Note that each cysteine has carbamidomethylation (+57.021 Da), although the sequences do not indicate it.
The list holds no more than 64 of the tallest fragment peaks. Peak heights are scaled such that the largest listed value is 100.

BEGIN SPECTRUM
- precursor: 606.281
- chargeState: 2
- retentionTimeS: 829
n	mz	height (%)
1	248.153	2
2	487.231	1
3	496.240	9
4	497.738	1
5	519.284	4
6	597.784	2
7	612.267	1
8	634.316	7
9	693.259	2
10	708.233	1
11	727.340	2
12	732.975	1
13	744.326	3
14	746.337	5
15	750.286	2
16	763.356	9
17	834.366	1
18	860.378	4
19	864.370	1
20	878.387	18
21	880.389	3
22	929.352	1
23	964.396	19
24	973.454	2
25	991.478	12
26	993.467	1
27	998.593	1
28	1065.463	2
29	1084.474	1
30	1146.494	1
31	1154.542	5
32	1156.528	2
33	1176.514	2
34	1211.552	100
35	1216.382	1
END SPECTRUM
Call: GYLDEDRDTK - firm
PTMs: none | Chemical formula: C50H78N14O21 | Observed mass: 1210.547 Da | Residues the ladder does not order: R7-D8
Labelled peaks: y4 = 519.284; y5 = 634.316; y6 = 763.356; y7 = 878.387; y8 = 991.478; y8^2 = 496.240; y9 = 1154.542; b6 = 693.259; b8 = 964.396; b9 = 1065.463; y6-NH3 = 746.337; y7-H2O = 860.378; y8-H2O = 973.454; y8-H2O^2 = 487.231; precursor = 1211.552

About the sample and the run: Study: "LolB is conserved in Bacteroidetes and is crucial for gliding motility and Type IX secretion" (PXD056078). Sample: Flavobacterium johnsoniae. Protein digestion was performed with trypsin. Recorded on timsTOF Pro.